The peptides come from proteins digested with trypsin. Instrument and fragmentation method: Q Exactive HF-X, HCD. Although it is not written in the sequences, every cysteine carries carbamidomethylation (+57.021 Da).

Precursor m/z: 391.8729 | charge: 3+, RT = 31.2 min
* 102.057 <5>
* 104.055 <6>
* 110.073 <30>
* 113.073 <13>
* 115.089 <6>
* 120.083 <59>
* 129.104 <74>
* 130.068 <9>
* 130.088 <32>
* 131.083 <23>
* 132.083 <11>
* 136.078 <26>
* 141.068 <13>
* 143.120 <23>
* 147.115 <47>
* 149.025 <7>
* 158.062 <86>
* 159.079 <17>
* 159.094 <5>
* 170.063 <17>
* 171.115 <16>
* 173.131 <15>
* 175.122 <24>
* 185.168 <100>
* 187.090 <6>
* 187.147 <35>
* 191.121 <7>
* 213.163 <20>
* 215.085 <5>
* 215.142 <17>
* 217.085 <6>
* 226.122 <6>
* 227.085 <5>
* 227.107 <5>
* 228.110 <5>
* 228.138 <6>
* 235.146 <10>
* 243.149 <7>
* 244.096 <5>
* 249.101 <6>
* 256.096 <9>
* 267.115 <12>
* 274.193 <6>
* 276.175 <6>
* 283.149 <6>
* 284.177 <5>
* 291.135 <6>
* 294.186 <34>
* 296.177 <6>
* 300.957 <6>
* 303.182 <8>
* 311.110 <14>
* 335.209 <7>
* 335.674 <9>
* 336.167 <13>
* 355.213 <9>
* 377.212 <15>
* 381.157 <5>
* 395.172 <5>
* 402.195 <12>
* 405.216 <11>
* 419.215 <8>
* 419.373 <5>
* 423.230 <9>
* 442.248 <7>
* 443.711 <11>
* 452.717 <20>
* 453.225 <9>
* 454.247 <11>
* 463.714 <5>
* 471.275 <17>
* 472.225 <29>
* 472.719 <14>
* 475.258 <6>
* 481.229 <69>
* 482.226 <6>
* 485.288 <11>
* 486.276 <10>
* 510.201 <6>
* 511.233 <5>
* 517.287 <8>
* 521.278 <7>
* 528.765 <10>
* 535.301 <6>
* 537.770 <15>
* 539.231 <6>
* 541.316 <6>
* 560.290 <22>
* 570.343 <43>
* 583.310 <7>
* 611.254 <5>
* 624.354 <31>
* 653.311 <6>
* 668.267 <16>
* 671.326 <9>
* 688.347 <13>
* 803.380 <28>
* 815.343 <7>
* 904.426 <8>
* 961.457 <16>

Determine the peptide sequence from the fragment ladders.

Precursor neutral mass is 1172.597 Da (m/z 391.8729, charge state 3+).

The y ladder begins at 19.018 (water plus a proton) and is read from the C-terminus:
y1 147.115: +128.097 = K
y2 294.186: +147.071 = F
y3 423.230: +129.044 = E
y4 560.290: +137.060 = H
y5 688.347: +128.057 = Q
y6 803.380: +115.033 = D
y7 904.426: +101.046 = T
y8 961.457: +57.031 = G
Gap from the last y ion to MH+: 212.15 = a gap that may be L/I + V (this step gives no order)

Together the steps give <212.15>GTDQHEFK, with each open stretch written as its mass.

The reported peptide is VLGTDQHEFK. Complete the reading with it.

- VL: calculated 212.152, observed 212.15
The whole peptide comes to 1172.583 Da, against 1172.597 measured.

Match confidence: very strong, 99%
Annotated peaks: 102.06 (immonium E), 110.07 (immonium H), 120.08 (immonium F), 129.10 (y1-H2O), 130.09 (y1-NH3), 147.12 (y1), 185.17 (a2), 213.16 (b2), 276.18 (y2-H2O), 294.19 (y2), 335.67 (y5-H2O 2+), 336.17 (y5-NH3 2+), 381.16 (int DQH), 395.17 (int QHE), 402.20 (y6 2+), 405.22 (y3-H2O), 423.23 (y3), 443.71 (y7-H2O 2+), 452.72 (y7 2+), 472.23 (y8-H2O 2+), 472.72 (y8-NH3 2+), 481.23 (y8 2+), 510.20 (int DQHE), 528.77 (y9-H2O 2+), 537.77 (y9 2+), 560.29 (y4), 671.33 (y5-NH3), 688.35 (y5), 803.38 (y6), 904.43 (y7), 961.46 (y8)